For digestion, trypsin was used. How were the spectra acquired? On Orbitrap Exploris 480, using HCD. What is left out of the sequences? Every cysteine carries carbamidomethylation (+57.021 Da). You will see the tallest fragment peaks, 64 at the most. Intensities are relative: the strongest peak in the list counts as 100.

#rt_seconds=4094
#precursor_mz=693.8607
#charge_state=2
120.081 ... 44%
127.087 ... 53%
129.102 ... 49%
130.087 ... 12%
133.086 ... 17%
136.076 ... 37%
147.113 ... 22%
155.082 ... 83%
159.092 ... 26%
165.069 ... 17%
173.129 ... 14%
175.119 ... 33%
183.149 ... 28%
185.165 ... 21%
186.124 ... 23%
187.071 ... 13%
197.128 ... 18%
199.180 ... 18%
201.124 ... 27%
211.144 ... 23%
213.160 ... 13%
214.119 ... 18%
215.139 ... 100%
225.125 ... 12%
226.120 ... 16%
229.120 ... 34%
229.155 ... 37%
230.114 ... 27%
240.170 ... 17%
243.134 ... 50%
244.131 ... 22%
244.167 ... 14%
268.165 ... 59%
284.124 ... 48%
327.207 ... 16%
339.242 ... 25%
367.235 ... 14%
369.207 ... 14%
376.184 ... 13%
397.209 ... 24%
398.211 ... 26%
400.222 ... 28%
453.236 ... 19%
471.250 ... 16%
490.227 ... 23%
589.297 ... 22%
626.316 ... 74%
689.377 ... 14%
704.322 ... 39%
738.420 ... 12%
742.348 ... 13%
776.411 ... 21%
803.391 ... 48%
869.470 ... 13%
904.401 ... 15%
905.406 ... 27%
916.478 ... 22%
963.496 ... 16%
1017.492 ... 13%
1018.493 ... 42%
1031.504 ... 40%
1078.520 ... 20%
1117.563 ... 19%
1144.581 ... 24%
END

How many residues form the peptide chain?
Residue count: 13.

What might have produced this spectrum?
1. EIIDIVDVNGDGK	0.99

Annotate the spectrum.
147.113 [y1]; 376.184 [y4]; 490.227 [y5]; 589.297 [y6]; 704.322 [y7]; 803.391 [y8]; 916.478 [y9]; 1031.504 [y10]; 1144.581 [y11]; 243.134 [b2]; 471.250 [b4]; 129.102 [y1-H2O]; 130.087 [y1-NH3]; 186.124 [y2-H2O]; 225.125 [b2-H2O]; 453.236 [b4-H2O]; 215.139 [a2]

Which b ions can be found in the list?
b2 and b4.

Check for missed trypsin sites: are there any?
None present.

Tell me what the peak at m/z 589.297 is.
m/z 589.297 corresponds to y6, i.e. the last 6 residues (VNGDGK), charge 1+.